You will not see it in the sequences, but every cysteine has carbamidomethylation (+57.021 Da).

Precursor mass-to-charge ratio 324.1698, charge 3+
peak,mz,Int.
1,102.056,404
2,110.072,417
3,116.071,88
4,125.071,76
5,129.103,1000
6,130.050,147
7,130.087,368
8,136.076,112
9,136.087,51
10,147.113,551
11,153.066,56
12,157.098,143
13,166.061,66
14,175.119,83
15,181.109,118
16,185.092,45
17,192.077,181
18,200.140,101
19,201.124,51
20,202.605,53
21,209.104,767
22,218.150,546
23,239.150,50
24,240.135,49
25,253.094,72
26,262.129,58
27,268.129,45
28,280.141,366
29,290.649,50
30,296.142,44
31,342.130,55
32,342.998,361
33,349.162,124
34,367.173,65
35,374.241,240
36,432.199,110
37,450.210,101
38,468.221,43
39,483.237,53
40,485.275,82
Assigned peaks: y1 +K = 147.113, y2 +A = 218.150, y4 +GV = 374.241, b2 +AH = 209.104, b3 +A = 280.141, b4 +S = 367.173, b5 +T = 468.221, y1-H2O = 129.103, y1-NH3 = 130.087, y2-H2O = 200.140, y2-NH3 = 201.124, y5-H2O = 485.275, b3-H2O = 262.129, b4-H2O = 349.162, b5-H2O = 450.210, a2 = 181.109, int GV = 157.098, immonium E = 102.056, immonium H = 110.072
Candidate: AHASTEGVAK, confident
Mods: none; Chemical formula: C40H67N13O15; Theoretical neutral mass: 969.4880 Da; Precursor error: -0.4 ppm; Bond coverage: 7 of 9; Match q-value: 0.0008; Residues the ladder does not order: A1-H2, G7-V8

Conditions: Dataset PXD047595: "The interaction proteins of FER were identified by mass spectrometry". Taxon: Arabidopsis thaliana. Digestion protease: trypsin. MS instrument: Q Exactive Plus | fragmentation: HCD.